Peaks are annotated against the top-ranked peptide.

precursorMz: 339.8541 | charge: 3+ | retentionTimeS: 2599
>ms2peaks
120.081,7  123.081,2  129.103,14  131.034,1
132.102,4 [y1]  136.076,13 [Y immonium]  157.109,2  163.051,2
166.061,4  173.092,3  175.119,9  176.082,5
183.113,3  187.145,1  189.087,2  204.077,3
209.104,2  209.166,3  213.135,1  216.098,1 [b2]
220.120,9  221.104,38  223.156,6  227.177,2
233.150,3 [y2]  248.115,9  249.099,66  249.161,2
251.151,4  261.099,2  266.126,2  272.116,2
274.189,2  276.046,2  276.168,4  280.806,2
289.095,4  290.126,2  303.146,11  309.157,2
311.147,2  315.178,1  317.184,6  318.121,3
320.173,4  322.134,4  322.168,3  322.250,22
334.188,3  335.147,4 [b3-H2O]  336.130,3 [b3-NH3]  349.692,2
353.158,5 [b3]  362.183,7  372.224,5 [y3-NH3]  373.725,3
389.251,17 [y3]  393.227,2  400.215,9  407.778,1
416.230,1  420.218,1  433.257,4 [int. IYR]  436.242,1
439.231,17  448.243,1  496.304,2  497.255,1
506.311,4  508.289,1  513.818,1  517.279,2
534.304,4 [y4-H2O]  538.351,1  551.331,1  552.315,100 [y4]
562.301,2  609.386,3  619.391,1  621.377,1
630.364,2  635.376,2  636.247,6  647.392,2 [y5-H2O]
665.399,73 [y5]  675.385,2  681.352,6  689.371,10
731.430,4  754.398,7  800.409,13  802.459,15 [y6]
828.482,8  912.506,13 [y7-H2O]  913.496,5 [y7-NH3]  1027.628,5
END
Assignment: SQHIYRTI [firm]
Calculated mass: 1016.5403 Da; Precursor mass error: +0.1 ppm; Bonds covered: 6 of 7; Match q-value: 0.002; From protein: Formin-binding protein 1-like (FNBP1L, Q5T0N5); Taxon: Homo sapiens; Order taken from the database: S1-Q2

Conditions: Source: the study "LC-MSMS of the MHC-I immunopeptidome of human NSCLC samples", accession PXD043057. The sample analysed here came from Homo sapiens. Sample details: material: lung tumor tissue; clinical group: non-small cell lung carcinoma; extract: MHC class I immunoprecipitation (W6/32), eluted peptides. There was no protease digestion in this experiment. Spectra were acquired on orbitrap.